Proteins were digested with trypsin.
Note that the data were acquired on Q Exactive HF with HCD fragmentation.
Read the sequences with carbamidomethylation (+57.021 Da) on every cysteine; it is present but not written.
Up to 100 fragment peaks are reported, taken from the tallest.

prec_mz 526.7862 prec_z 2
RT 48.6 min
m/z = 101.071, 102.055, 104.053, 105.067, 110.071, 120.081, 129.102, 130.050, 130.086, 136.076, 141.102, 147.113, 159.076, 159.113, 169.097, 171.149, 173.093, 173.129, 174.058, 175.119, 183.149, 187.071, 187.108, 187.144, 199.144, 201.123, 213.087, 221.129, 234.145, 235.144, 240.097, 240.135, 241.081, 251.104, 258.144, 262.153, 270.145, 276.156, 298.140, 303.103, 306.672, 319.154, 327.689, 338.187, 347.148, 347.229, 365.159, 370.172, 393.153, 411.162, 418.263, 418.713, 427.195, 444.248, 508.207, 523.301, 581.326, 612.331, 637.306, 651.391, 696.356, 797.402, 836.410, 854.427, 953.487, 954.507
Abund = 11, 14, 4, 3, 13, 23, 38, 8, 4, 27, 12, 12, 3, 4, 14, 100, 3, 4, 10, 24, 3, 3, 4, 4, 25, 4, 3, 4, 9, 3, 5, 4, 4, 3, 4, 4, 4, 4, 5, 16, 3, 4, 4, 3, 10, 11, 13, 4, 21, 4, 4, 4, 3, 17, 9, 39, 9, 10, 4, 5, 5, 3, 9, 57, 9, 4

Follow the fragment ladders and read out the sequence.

At charge 2+, a precursor m/z of 526.7862 gives a neutral mass of 1051.558 Da.

The y ions, taken from the C-terminus, build up from water plus a proton (19.018):
y1 147.113: +128.095 = K
y2 234.145: +87.032 = S
y3 347.229: +113.084 = L/I
y4 418.263: +71.034 = A
y5 581.326: +163.063 = Y
y6 696.356: +115.030 = D
y7 797.402: +101.046 = T
y8 854.427: +57.025 = G
y9 953.487: +99.060 = V
Going from the last y ion to the whole peptide (MH+): 99.08 = V

Matched peptide: VVGTDYALSK. Calculated mass: 1051.555 Da. Telling L from I takes more than these masses.

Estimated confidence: almost certain, 99%
Explained peaks: 171.149 a2+; 854.427 y8+; 129.102 y1-H2O+; 136.076 imm(Y); 199.144 b2+; 147.113 y1+; 347.229 y3+; 581.326 y5+; 234.145 y2+; 836.410 y8-H2O+; 953.487 y9+; 696.356 y6+; 258.144 int VGT; 240.135 int VGT-H2O; 130.086 y1-NH3+; 201.123 int LS; 418.713 y8-H2O++; 173.129 int LS-CO; 418.263 y4+; 797.402 y7+; 159.076 int GT